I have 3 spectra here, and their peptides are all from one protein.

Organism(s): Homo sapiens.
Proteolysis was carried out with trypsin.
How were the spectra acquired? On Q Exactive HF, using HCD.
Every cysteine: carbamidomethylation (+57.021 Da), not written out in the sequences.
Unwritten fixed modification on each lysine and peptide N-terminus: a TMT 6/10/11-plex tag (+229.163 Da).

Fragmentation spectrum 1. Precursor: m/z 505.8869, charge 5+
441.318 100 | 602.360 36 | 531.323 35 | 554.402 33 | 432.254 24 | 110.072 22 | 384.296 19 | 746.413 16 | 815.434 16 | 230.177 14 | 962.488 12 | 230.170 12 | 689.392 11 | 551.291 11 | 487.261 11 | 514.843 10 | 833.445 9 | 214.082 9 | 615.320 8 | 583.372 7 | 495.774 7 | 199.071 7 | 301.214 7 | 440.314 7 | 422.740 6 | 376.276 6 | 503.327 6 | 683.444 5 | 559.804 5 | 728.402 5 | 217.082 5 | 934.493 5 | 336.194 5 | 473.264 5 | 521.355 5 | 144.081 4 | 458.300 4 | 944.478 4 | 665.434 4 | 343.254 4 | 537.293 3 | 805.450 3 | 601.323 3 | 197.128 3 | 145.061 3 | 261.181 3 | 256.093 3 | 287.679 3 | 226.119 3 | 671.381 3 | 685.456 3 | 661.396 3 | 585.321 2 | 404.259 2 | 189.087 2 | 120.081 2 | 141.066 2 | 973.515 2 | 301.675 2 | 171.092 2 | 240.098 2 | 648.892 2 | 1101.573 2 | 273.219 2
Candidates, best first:
* RSELEEQQMHLNVGLRK, firm, 99%
Fragment assignments:
110.07 immonium H
230.17 cleaved tag
551.29 b(7)^2
487.26 b(6)^2
514.84 y(7)^2
615.32 b(8)^2
583.37 y(8)^2
422.74 b(5)^2
376.28 y(1)
458.30 y(6)^2
685.46 y(4)-NH3
585.32 b(3)-NH3
973.52 b(6)
301.68 b(3)^2
648.89 y(9)^2
1101.57 b(7)

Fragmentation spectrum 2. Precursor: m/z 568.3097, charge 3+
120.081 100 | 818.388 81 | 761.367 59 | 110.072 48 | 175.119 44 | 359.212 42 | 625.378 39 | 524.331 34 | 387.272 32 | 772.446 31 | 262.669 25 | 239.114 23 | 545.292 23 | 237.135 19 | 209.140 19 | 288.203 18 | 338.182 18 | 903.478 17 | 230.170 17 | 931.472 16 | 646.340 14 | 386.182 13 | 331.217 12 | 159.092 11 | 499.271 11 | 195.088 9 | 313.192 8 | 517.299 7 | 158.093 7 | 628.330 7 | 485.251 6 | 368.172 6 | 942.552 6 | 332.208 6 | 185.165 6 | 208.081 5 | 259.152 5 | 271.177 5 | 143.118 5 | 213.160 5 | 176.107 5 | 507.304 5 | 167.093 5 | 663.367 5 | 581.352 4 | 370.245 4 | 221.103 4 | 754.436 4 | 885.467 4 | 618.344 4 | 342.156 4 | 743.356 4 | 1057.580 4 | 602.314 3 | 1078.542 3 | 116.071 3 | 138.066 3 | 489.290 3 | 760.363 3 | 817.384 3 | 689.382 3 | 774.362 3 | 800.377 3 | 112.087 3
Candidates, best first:
* EWTDGLFTHVLR, firm, 99%
Fragment assignments:
120.08 immonium F
818.39 b(5)
761.37 b(4)
110.07 immonium H
175.12 y(1)
359.21 b(1)
625.38 y(5)
524.33 y(4)
387.27 y(3)
772.45 y(6)
262.67 y(4)^2
239.11 TH internal
545.29 b(2)
237.14 HV internal
209.14 HV-CO internal
288.20 y(2)
338.18 THV internal
903.48 a(6)
230.17 cleaved tag
931.47 b(6)
646.34 b(3)
386.18 FTH internal
331.22 a(1)
159.09 immonium W
313.19 y(5)^2
517.30 a(2)
158.09 y(1)-NH3
628.33 b(3)-H2O
485.25 FTHV internal
368.17 FTH-H2O internal
942.55 y(8)
185.17 VL-CO internal
271.18 y(2)-NH3
213.16 VL internal
507.30 y(4)-NH3
370.25 y(3)-NH3
221.10 TH-H2O internal
754.44 y(6)-H2O
618.34 a(3)
743.36 b(4)-H2O
1057.58 y(9)
1078.54 b(7)
800.38 b(5)-H2O
112.09 immonium R-NH3

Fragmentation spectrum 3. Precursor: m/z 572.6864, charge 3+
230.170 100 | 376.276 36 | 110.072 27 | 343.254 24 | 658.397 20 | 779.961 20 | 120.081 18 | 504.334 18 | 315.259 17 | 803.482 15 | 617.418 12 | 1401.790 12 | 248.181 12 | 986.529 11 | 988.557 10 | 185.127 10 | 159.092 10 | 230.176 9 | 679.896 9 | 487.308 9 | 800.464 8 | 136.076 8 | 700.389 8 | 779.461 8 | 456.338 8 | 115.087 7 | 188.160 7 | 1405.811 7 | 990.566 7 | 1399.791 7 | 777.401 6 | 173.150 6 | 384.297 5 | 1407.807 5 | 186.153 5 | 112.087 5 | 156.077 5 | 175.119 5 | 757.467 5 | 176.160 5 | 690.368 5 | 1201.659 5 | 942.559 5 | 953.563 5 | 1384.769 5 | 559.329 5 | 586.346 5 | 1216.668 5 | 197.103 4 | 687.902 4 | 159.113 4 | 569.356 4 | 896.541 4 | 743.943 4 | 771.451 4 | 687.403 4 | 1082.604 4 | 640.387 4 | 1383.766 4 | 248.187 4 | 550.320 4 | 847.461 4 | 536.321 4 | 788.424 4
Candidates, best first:
* IIDSVRGELQK, firm, 99%
Fragment assignments:
230.17 cleaved tag
376.28 y(1)
343.25 b(1)
658.40 b(4)
504.33 y(2)
315.26 a(1)
803.48 y(5)
617.42 y(3)
487.31 y(2)-NH3
456.34 b(2)
112.09 immonium R-NH3
757.47 b(5)
942.56 y(6)-NH3
953.56 b(7)-NH3
687.90 y(10)^2 M+1
896.54 b(6)-NH3
687.40 y(10)^2
1082.60 b(8)-NH3
640.39 b(4)-H2O
550.32 b(8)^2

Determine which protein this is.
Cytoplasmic dynein 1 heavy chain 1 (DYNC1H1, Q14204).